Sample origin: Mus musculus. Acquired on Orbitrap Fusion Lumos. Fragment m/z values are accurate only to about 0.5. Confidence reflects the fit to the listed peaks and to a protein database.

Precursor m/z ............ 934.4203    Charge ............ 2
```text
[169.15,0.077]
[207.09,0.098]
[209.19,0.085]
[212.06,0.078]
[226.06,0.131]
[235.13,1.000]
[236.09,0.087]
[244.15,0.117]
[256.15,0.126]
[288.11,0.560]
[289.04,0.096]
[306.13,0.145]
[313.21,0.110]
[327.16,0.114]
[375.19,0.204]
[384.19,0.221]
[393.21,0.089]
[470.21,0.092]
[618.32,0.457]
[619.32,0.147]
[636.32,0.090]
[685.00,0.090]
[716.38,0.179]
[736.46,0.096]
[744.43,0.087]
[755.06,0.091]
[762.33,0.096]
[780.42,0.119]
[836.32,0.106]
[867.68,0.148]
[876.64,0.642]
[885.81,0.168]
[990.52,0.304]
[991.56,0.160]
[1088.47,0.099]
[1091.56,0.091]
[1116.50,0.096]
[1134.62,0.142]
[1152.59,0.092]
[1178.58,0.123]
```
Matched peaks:
mz,ion
244.15,y2+
619.32,y5+
716.38,y6+
1088.47,y10+
235.13,b2+
306.13,b3+
393.21,b4+
780.42,b8+
1152.59,b12+
313.21,y3-H3PO4+
384.19,y4-H3PO4+
618.32,y6-H3PO4+
990.52,y10-H3PO4+
1091.56,y11-H3PO4+
1178.58,y12-H3PO4+
288.11,b3-H2O+
375.19,b4-H2O+
762.33,b8-H2O+
1134.62,b12-H2O+
207.09,a2+
885.81,precursor-H3PO4++
Peptide matches: {"HPASAQSTPSSTPHAS(ph)PK": "95%"}
Formula: C75H119N24O30P | Theoretical neutral mass: 1866.8262 Da | Intensity explained: 65% | Backbone bonds with an ion: 7 of 17 | From protein: Putative monooxygenase p33MONOX (P33monox, Q9DBN4) | Residues: 168-185 | Species: Mus musculus | Measured neutral mass: 1866.826 Da | Order not shown by the fragments: H1-P2, A5-T8, P9-T12, H14-S16, P17-K18